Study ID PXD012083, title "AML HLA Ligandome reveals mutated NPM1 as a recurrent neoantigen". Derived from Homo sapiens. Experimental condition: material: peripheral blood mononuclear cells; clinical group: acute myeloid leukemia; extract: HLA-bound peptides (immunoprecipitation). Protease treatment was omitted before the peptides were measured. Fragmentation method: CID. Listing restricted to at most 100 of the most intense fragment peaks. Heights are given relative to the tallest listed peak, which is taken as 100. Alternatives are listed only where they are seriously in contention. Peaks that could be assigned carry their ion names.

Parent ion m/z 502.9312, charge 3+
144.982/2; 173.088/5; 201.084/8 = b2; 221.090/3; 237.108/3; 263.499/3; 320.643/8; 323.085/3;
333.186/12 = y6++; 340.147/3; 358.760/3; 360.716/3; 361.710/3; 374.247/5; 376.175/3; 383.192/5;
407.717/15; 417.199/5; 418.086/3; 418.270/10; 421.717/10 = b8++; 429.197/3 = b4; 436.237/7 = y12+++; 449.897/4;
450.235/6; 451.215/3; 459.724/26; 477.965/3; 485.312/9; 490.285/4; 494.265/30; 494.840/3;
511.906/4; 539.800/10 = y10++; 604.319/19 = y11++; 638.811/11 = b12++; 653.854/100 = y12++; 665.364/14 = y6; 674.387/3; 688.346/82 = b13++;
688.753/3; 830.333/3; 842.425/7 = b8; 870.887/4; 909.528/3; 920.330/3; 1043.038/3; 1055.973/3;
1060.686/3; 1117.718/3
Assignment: AEVEGKDLPEHAVL
Posterior probability: 90%
Chemical formula: C66H107N17O23; Monoisotopic mass: 1505.7726 Da; Error: -0.5 ppm; Bond coverage: 6 of 13; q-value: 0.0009